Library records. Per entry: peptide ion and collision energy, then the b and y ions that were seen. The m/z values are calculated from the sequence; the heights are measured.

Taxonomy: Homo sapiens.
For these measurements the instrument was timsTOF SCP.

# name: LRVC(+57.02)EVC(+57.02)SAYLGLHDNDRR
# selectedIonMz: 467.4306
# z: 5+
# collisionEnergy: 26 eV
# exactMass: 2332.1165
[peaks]
270.192: 200 [b2]
329.671: 643 [b5 2+]
331.220: 443 [y2]
369.261: 921 [b3]
406.692: 521 [y6 2+]
463.234: 912 [y7 2+]
491.744: 382 [y8 2+]
529.292: 764 [b4]
548.286: 999 [y9 2+]
560.290: 591 [y4]
629.818: 374 [y10 2+]
658.334: 747 [b5]
665.337: 252 [y11 2+]
675.317: 582 [y5]
676.328: 487 [b11 2+]
708.853: 964 [y12 2+]
757.403: 252 [b6]
1075.502: 78 [b9]

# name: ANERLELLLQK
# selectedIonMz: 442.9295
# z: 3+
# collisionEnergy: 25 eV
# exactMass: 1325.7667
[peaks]
275.171: 655 [y2]
388.255: 655 [y3]
471.231: 241 [b4]
501.340: 999 [y4]
526.809: 379 [b9 2+]
571.351: 815 [y9 2+]
584.315: 689 [b5]
614.424: 597 [y5]
628.372: 678 [y10 2+]
713.358: 574 [b6]
743.466: 115 [y6]
826.442: 310 [b7]
939.526: 517 [b8]

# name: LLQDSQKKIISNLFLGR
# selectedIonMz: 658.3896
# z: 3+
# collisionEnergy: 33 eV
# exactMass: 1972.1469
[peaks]
227.175: 264 [b2]
232.140: 317 [y2]
345.224: 441 [y3]
355.234: 259 [b3]
470.261: 188 [b4]
471.274: 323 [b8 2+]
492.293: 999 [y4]
527.816: 770 [b9 2+]
557.293: 53 [b5]
580.861: 423 [y10 2+]
584.358: 235 [b10 2+]
605.377: 458 [y5]
644.909: 699 [y11 2+]
684.896: 376 [b12 2+]
719.420: 517 [y6]
752.454: 182 [y13 2+]
806.452: 770 [y7]
809.967: 364 [y14 2+]
813.446: 359 [b7]
873.997: 323 [y15 2+]
919.536: 229 [y8]
930.539: 129 [y16 2+]
941.541: 223 [b8]
1032.620: 200 [y9]
1160.715: 135 [y10]

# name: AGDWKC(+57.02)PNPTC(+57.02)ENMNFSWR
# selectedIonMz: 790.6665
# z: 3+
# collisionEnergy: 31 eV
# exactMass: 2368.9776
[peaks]
244.093: 552 [b3]
359.652: 106 [b6 2+]
361.198: 812 [y2]
430.172: 219 [b4]
448.230: 512 [y3]
465.200: 601 [b8 2+]
477.716: 81 [y7 2+]
513.727: 81 [b9 2+]
542.237: 479 [y8 2+]
558.267: 276 [b5]
564.251: 715 [b10 2+]
595.299: 528 [y4]
622.253: 471 [y9 2+]
644.266: 601 [b11 2+]
708.787: 544 [b12 2+]
709.342: 837 [y5]
718.298: 999 [b6]
721.303: 747 [y11 2+]
765.809: 463 [b13 2+]
815.350: 300 [b7]
826.851: 585 [y13 2+]
831.329: 853 [b14 2+]
840.382: 244 [y6]
888.350: 439 [b15 2+]
929.393: 512 [b8]
954.425: 349 [y7]
1083.468: 211 [y8]
1127.494: 341 [b10]
1243.498: 203 [y9]

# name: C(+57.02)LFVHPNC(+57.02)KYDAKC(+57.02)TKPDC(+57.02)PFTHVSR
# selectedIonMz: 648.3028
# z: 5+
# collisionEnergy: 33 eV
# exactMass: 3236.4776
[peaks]
249.643: 944 [y4 2+]
262.151: 571 [y2]
274.122: 637 [b2]
361.219: 856 [y3]
421.190: 439 [b3]
422.227: 955 [y7 2+]
498.278: 702 [y4]
502.243: 99 [y8 2+]
599.326: 999 [y5]
608.282: 527 [y10 2+]
746.394: 483 [y6]
817.384: 417 [b13 2+]
843.447: 110 [y7]
868.413: 516 [b7]
902.435: 351 [y15 2+]

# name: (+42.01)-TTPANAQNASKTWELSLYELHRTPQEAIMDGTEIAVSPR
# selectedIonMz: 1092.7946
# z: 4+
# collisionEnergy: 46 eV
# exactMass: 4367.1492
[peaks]
342.166: 818 [b3]
359.204: 711 [y3]
413.203: 575 [b4]
458.272: 863 [y4]
529.309: 969 [y5]
588.290: 999 [y11 2+]
598.283: 757 [b6]
614.302: 818 [b12 2+]
642.393: 833 [y6]
744.872: 590 [y14 2+]
771.436: 288 [y7]
828.405: 772 [b15 2+]
911.422: 560 [b9]
928.463: 787 [b17 2+]
929.505: 530 [y9]
1175.595: 560 [y21 2+]

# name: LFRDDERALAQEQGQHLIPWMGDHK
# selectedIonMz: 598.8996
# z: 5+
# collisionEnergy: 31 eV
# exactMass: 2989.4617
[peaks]
261.160: 601 [b2]
284.172: 445 [y2]
294.134: 671 [y5 2+]
399.199: 476 [y3]
417.261: 414 [b3]
435.700: 859 [y7 2+]
456.220: 484 [y4]
466.733: 328 [b7 2+]
502.251: 859 [b8 2+]
532.288: 343 [b4]
558.793: 453 [b9 2+]
587.261: 999 [y5]
594.312: 453 [b10 2+]
617.313: 570 [y10 2+]
647.315: 718 [b5]
658.341: 609 [b11 2+]
681.343: 406 [y11 2+]
722.863: 726 [b12 2+]
773.340: 398 [y6]
776.357: 265 [b6]
786.892: 172 [b13 2+]
815.403: 773 [b14 2+]
870.393: 70 [y7]
879.432: 304 [b15 2+]
947.961: 242 [b16 2+]
983.477: 258 [y8]
1365.662: 273 [y23 2+]

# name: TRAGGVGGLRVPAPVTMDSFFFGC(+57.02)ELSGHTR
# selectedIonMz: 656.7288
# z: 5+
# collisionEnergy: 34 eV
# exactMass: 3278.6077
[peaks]
258.156: 289 [b2]
276.167: 359 [y2]
413.226: 351 [y3]
443.236: 382 [b5]
463.270: 359 [b10 2+]
470.247: 546 [y4]
480.222: 289 [y8 2+]
512.804: 765 [b11 2+]
557.279: 999 [y5]
561.331: 804 [b12 2+]
582.267: 398 [y10 2+]
596.849: 593 [b13 2+]
645.375: 86 [b14 2+]
656.347: 406 [b8]
670.363: 663 [y6]
694.910: 796 [b15 2+]
745.434: 351 [b16 2+]
772.851: 562 [y13 2+]
799.406: 585 [y7]
810.954: 601 [b17 2+]
959.436: 663 [y8]
1016.458: 531 [y9]

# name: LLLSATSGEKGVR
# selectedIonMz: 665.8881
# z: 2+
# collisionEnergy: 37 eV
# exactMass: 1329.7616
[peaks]
227.175: 365 [b2]
340.259: 224 [b3]
459.304: 275 [y4]
588.346: 224 [y5]
645.368: 64 [y6]
732.400: 282 [y7]
833.448: 211 [y8]
904.485: 999 [y9]
991.517: 211 [y10]
1104.601: 224 [y11]